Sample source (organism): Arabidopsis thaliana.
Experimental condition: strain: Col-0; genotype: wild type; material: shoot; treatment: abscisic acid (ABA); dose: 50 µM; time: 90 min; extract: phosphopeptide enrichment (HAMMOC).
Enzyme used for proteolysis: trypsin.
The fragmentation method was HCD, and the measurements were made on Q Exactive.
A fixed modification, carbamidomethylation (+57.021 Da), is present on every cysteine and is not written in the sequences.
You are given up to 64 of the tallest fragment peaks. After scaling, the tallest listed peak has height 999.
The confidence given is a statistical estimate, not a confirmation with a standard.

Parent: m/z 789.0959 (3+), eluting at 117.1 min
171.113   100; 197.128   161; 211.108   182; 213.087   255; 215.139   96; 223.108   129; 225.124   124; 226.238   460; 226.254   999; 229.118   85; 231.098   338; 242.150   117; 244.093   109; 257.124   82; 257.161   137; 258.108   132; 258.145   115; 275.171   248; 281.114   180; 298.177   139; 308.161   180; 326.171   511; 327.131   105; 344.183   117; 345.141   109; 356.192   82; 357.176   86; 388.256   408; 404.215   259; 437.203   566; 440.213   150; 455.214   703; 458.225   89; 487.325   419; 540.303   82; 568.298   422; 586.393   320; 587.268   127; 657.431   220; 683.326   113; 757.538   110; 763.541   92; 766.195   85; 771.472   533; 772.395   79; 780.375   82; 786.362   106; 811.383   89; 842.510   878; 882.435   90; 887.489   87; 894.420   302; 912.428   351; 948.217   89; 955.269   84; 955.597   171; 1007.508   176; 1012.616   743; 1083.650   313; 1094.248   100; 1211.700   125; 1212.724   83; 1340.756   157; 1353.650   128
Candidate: [Gln->pyro-Glu]-QLTELDQTIEQAGIANAVVIQK - 99%
Molecular formula: C103H173N27O36; Error: +5.2 ppm; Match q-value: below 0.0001
Ion assignments:
171.113   100 "GI internal"; 197.128   161 "a2"; 211.108   182 "n/a"; 213.087   255 "TE-H2O internal"; 215.139   96 "LT internal"; 223.108   129 "n/a"; 225.124   124 "b2"; 226.238   460 "n/a"; 226.254   999 "n/a"; 229.118   85 "LD internal"; 231.098   338 "TE internal"; 242.150   117 "IQ internal"; 244.093   109 "DQ internal"; 257.124   82 "QAG internal"; 257.161   137 "y2-H2O"; 258.108   132 "EQ internal"; 258.145   115 "y2-NH3"; 275.171   248 "y2"; 281.114   180 "n/a"; 298.177   139 "a3"; 308.161   180 "b3-H2O"; 326.171   511 "b3"; 327.131   105 "DQT-H2O internal"; 344.183   117 "LTE internal"; 345.141   109 "DQT internal"; 356.192   82 "GIAN internal"; 357.176   86 "LDQ internal"; 388.256   408 "y3"; 404.215   259 "n/a"; 437.203   566 "b4-H2O"; 440.213   150 "n/a"; 455.214   703 "b4"; 458.225   89 "LDQT internal"; 487.325   419 "y4"; 540.303   82 "a5"; 568.298   422 "b5"; 586.393   320 "y5"; 587.268   127 "n/a"; 657.431   220 "y6"; 683.326   113 "b6"; 757.538   110 "n/a"; 763.541   92 "n/a"; 766.195   85 "n/a"; 771.472   533 "y7"; 772.395   79 "n/a"; 780.375   82 "n/a"; 786.362   106 "n/a"; 811.383   89 "b7"; 842.510   878 "y8"; 882.435   90 "n/a"; 887.489   87 "n/a"; 894.420   302 "b8-H2O"; 912.428   351 "b8"; 948.217   89 "n/a"; 955.269   84 "n/a"; 955.597   171 "y9"; 1007.508   176 "b9-H2O"; 1012.616   743 "y10"; 1083.650   313 "y11"; 1094.248   100 "n/a"; 1211.700   125 "n/a"; 1212.724   83 "n/a"; 1340.756   157 "y13"; 1353.650   128 "b12"